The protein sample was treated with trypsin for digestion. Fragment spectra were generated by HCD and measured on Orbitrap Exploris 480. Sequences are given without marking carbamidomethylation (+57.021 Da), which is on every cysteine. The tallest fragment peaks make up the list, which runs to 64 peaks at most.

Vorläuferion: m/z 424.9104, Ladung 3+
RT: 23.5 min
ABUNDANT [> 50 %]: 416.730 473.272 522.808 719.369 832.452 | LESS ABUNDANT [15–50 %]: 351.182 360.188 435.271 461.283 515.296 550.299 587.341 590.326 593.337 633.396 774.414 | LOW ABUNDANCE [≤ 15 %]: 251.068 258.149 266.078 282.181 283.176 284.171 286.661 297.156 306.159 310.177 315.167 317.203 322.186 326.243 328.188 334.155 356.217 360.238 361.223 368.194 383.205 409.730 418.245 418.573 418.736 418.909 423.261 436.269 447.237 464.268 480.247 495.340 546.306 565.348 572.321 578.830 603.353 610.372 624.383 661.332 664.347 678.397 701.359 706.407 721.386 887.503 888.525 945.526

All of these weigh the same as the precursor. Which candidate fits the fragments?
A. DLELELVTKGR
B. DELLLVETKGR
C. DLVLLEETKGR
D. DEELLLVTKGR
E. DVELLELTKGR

C, that is, DLVLLEETKGR.

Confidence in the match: 99%
Peaks accounted for: {"y3": 360.24, "y4": 461.28, "y5": 590.33, "y6": 719.37, "y6^2": 360.19, "y7": 832.45, "y7^2": 416.73, "y8^2": 473.27, "y9^2": 522.81, "b3": 328.19, "y5-18": 572.32, "y5-18^2": 286.66, "y6-18": 701.36, "y6-18^2": 351.18, "y8-18^2": 464.27, "b3-18": 310.18, "b4-18": 423.26, "precursor-18^3": 418.91, "int LVL": 326.24, "int LLE": 356.22}